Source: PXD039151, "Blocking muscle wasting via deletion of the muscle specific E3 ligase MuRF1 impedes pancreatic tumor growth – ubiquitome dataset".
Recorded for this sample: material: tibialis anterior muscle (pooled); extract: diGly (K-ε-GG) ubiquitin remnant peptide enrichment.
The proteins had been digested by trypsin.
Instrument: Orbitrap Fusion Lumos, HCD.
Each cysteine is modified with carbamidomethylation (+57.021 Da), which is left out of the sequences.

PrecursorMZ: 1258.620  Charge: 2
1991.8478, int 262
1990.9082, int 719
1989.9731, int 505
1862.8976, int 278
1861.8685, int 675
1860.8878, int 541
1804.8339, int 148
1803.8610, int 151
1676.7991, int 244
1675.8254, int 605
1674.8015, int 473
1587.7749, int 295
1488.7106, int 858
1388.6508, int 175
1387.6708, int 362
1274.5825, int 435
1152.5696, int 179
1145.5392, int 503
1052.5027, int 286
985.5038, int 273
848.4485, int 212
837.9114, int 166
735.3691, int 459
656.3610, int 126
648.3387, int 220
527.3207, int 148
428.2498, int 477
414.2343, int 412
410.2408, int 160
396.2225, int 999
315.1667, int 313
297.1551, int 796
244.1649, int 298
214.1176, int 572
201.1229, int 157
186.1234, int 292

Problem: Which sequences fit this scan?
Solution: {"NVTVIEGESVTLECHISGYPSPK": "99%"}

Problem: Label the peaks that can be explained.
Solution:
ion	m/z
b4-H2O	396.22
y13	1488.71
b3-H2O	297.16
b2	214.12
y17	1860.89
y10	1145.54
y4	428.25
y15	1674.80
y7	735.37
y11	1274.58
b4	414.23
y12	1387.67
b3	315.17
y2	244.16
y14	1587.77
a2	186.12
y9	985.50
y6	648.34
y8	848.45
y15(2+)	837.91
y4-H2O	410.24
internal VT	201.12
y16	1803.86
b5	527.32
b6	656.36

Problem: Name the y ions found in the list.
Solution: y2, y4, y6, y7, y8, y9, y10, y11, y12, y13, y14, y15, y16 and y17.

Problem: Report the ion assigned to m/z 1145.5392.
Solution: It is y10 at m/z 1145.5392: the last 10 residues (CHISGYPSPK), charge 1+.

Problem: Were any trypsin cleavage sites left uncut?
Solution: None present.